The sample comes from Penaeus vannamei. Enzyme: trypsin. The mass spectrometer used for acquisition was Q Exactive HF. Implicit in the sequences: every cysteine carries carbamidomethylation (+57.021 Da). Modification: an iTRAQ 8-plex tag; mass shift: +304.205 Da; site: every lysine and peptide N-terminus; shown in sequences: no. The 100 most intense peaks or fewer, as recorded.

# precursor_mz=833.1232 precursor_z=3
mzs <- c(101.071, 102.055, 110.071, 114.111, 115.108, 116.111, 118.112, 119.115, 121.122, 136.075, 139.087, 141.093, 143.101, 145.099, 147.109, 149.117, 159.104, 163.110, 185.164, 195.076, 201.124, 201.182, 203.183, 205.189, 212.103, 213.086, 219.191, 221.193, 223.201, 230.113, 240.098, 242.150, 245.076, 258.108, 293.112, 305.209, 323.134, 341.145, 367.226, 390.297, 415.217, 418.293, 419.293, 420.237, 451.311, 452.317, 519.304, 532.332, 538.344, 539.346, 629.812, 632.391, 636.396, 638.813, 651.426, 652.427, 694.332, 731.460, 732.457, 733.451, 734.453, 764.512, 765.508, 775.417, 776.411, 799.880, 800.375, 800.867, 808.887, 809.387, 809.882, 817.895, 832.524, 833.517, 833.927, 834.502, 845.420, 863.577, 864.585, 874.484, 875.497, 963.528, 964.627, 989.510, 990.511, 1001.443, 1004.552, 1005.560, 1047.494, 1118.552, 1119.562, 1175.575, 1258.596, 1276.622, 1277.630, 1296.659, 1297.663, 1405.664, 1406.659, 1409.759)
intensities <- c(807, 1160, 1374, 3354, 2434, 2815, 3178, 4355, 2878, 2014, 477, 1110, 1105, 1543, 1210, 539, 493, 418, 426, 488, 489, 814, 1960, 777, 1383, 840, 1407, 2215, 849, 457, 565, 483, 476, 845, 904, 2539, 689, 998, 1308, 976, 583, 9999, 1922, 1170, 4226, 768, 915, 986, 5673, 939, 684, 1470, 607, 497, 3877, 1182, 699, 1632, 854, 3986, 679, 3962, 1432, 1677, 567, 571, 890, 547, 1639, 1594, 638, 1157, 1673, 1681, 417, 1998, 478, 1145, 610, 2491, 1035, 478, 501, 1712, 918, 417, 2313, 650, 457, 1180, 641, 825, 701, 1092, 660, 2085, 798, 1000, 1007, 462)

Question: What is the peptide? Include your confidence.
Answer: LNQDVDEGTEQTVILSK - 0.99

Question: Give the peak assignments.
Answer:
| m/z | ion |
|---|---|
| 451.311 | y1 |
| 538.344 | y2 |
| 651.426 | y3 |
| 764.512 | y4 |
| 863.577 | y5 |
| 964.627 | y6 |
| 418.293 | b1 |
| 532.332 | b2 |
| 775.417 | b4 |
| 874.484 | b5 |
| 989.510 | b6 |
| 1118.552 | b7 |
| 1175.575 | b8 |
| 1276.622 | b9 |
| 1405.664 | b10 |
| 1258.596 | b9-H2O |
| 390.297 | a1 |
| 632.391 | a3 |
| 101.071 | immonium Q |
| 102.055 | immonium E |
| 305.209 | cleaved tag |
| 114.111 | tag reporter |
| 115.108 | tag reporter |
| 116.111 | tag reporter |
| 118.112 | tag reporter |
| 119.115 | tag reporter |
| 121.122 | tag reporter |
| 419.293 | b1 isotope |
| 452.317 | y1 isotope |
| 539.346 | y2 isotope |
| 652.427 | y3 isotope |
| 765.508 | y4 isotope |
| 864.585 | y5 isotope |
| 990.511 | b6 isotope |
| 1119.562 | b7 isotope |
| 1277.630 | b9 isotope |
| 1406.659 | b10 isotope |

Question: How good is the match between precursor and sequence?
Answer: Expected m/z 833.1250; deviation -2.2 ppm.

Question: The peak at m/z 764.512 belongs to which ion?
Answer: The peak at m/z 764.512 is y4: the last 4 residues (ILSK), charge 1+.

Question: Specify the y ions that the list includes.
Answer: y1, y2, y3, y4, y5 and y6.